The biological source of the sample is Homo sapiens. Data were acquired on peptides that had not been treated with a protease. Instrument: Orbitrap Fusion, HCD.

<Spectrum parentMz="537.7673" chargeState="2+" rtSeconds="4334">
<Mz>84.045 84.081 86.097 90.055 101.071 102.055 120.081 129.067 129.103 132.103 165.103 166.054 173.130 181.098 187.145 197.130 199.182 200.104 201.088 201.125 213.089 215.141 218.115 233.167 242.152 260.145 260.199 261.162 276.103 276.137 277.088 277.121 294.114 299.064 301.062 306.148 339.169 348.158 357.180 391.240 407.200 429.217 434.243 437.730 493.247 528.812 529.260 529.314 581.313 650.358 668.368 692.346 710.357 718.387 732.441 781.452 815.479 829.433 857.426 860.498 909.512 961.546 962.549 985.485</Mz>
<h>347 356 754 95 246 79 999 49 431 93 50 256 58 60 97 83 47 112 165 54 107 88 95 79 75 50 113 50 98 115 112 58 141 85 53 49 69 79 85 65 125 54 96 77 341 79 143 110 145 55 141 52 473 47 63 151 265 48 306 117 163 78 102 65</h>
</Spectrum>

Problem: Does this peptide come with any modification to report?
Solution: Modifications to report: none.

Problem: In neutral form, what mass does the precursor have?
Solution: 1073.520 Da, found by subtracting 1.00728 from the m/z and multiplying the difference by 2.

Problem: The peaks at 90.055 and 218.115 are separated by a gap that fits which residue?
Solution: Gap of 128.060 observed, consistent with residue mass 128.059 for glutamine (Q).

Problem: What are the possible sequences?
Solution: KTGFFEFQA
Assignment confidence: 99%
Competing matches: n/a

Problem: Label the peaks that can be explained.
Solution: Imm-F = 120.081 | b6 = 710.357 | Imm-K-NH3 = 84.081 | Imm-E-H2O = 84.045 | b8^2+ = 493.247 | b7 = 857.426 | Imm-Q = 101.071 | y2-NH3 = 201.088 | b5 = 581.313 | precursor-NH3^2+ = 529.260 | y2-H2O = 200.104 | b4 = 434.243 | y2 = 218.115 | y1 = 90.055 | y3-NH3 = 348.158 | Imm-E = 102.055 | b8 = 985.485 | b7^2+ = 429.217 | b6-H2O = 692.346 | int TGF = 306.148 | a7 = 829.433
Likely also present: LTQDIIMKI, 2+, precursor 537.82. Ions: y1 = 132.103 | b2 = 215.141 | y2 = 260.199 | y3 = 391.240 | y6 = 732.441 | y7 = 860.498 | y8 = 961.546